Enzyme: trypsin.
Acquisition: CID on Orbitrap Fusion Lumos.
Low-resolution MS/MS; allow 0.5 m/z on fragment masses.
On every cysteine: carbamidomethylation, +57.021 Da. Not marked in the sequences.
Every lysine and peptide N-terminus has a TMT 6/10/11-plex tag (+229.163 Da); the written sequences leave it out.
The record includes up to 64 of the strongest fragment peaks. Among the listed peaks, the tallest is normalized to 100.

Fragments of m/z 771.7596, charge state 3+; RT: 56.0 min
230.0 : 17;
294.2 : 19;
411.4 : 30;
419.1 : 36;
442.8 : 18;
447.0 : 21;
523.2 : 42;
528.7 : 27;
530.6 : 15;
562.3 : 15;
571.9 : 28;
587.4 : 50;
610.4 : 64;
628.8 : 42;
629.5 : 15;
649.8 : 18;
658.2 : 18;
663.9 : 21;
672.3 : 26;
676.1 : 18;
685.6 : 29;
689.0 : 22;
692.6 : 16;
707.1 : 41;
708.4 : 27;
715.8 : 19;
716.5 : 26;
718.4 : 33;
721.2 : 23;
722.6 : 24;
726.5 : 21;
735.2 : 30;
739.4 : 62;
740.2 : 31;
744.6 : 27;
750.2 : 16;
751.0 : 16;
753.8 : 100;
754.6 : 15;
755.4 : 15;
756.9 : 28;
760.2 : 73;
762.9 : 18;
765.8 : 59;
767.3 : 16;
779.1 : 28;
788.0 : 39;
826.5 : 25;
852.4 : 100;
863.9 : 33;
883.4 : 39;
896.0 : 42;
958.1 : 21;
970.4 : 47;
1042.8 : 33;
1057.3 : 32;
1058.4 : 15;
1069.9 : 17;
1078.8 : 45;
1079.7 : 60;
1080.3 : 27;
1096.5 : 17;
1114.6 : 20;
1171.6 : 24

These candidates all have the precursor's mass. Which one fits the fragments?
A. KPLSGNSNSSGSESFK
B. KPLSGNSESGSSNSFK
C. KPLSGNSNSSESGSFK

A = KPLSGNSNSSGSESFK.

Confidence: 99%
Identified fragments: y2 523.2, y3 610.4, y4 739.4, y5 826.5, y6 883.4, y7 970.4, y8 1057.3, y9 1171.6, y15^2 863.9, b1 587.4, b1^2 294.2, b4^2 442.8, b7^2 571.9, b8^2 628.8, b9^2 672.3, b11^2 744.6, b12^2 788.0, b13^2 852.4, b14^2 896.0, b12-18^2 779.1, b10^2 or y12^2 715.8, parent-18^3 765.8, y4+i 740.2, y8+i 1058.4